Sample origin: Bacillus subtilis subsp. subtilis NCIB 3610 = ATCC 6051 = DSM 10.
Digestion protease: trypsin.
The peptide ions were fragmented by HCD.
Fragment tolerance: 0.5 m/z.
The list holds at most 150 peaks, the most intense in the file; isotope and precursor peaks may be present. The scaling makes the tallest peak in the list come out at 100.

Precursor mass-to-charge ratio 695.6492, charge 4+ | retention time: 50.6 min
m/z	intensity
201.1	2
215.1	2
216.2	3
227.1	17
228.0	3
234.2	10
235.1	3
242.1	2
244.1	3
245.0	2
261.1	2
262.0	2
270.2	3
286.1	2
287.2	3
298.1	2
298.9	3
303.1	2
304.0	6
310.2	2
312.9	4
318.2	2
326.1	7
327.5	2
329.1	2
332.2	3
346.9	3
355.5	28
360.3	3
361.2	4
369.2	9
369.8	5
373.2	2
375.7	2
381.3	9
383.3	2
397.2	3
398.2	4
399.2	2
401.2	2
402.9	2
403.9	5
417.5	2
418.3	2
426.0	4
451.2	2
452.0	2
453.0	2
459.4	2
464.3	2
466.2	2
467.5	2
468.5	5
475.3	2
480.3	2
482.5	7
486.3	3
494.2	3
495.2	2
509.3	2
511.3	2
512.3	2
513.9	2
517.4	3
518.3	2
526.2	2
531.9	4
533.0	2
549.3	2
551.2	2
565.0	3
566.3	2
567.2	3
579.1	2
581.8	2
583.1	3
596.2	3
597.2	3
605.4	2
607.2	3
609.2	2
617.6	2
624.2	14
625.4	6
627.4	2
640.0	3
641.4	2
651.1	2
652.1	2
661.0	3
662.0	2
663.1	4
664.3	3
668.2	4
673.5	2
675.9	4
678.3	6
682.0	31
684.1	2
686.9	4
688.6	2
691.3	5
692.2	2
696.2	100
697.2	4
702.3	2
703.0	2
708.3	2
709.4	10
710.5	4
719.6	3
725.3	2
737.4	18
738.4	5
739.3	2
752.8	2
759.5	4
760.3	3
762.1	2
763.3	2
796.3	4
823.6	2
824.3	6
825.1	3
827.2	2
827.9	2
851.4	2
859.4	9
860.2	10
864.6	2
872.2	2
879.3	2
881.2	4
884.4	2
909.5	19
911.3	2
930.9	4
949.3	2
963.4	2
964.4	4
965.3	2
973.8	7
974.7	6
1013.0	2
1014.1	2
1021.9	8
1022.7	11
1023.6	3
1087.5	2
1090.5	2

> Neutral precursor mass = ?
By the relation M = (m/z − 1.00728) × 4, M is 2778.568 Da.

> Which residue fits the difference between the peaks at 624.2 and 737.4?
The match is leucine or isoleucine (L/I): gap 113.2, residue mass 113.1.

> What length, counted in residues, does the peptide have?
Peptide length = 24 residues.

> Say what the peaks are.
234.2 [y_2 +SK] | 494.2 [y_4 +LF] | 851.4 [y_7 +DEI] | 759.5 [y_13 2+] | 824.3 [y_14 2+ +E] | 859.4 [y_15 2+ +A] | 973.8 [y_17 2+ +EV] | 1021.9 [y_18 2+ +P] | 270.2 [b_2 +RL] | 398.2 [b_3 +K] | 624.2 [b_5 +PE] | 312.9 [b_5 2+] | 737.4 [b_6 +I] | 482.5 [b_8 2+ +PE] | 531.9 [b_9 2+ +V] | 1022.7 [b_18 2+] | 369.2 [b_6 2+ or y_6 2+] | 381.3 [y_3 or b_3-NH3] | 682.0 [y_18 3+ or b_18 3+] | 709.4 [a_6 or b_13-NH3 2+] | 691.3 [prec-H2O 4+] | 399.2 [b_3 13C] | 625.4 [b_5 13C] | 738.4 [b_6 13C]

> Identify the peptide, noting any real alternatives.
1. RLKPEIPEVAENGILIRDEILFSK - very strong